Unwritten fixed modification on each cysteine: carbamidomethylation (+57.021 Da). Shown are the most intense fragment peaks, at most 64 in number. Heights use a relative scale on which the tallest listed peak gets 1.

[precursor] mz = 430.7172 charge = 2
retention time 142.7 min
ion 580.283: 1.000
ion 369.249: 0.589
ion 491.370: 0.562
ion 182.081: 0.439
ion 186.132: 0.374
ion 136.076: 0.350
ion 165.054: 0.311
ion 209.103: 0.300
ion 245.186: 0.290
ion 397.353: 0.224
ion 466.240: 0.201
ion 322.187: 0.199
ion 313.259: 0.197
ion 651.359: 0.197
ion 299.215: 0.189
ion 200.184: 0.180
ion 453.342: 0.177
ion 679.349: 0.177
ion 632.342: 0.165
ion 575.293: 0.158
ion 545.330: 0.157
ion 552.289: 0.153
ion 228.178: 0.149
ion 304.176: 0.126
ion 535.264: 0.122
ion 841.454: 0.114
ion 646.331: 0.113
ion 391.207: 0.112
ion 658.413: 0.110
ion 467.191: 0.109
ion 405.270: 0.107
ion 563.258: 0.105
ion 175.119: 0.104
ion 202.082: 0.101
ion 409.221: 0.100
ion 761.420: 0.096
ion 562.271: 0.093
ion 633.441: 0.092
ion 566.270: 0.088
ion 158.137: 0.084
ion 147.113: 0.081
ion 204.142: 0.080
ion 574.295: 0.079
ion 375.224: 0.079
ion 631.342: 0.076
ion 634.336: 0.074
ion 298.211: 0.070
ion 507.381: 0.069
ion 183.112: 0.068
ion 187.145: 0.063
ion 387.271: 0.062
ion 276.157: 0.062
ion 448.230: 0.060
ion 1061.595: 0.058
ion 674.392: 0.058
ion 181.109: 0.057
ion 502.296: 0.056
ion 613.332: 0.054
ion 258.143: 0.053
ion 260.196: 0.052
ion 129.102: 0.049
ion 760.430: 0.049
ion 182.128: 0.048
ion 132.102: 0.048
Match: HAISGNVY
Conf.: 0.99
Precursor mass error: +1.2 ppm
Intensity explained: 37%
Measured neutral mass: 859.420 Da
Specificity: one end was not made by the enzyme
Assigned peaks:
immonium Y: 136.076
a2: 181.109
y1: 182.081
b2: 209.103
internal-ISG: 258.143
b3-H2O: 304.176
b3: 322.187
b4-H2O: 391.207
b4: 409.221
b5-H2O: 448.230
b5: 466.240
a6: 552.289
b6-H2O: 562.271
b6-NH3: 563.258
b6: 580.283
a7: 651.359
b7: 679.349

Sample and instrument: The sample was sourced from Schaalia odontolytica. Experimental condition: material: cell wall; medium: brain heart infusion (BHI) broth; time: 24 h growth; extract: mutanolysin-released cell wall proteins. The peptides result from digestion with trypsin. The spectra were recorded on Orbitrap Fusion.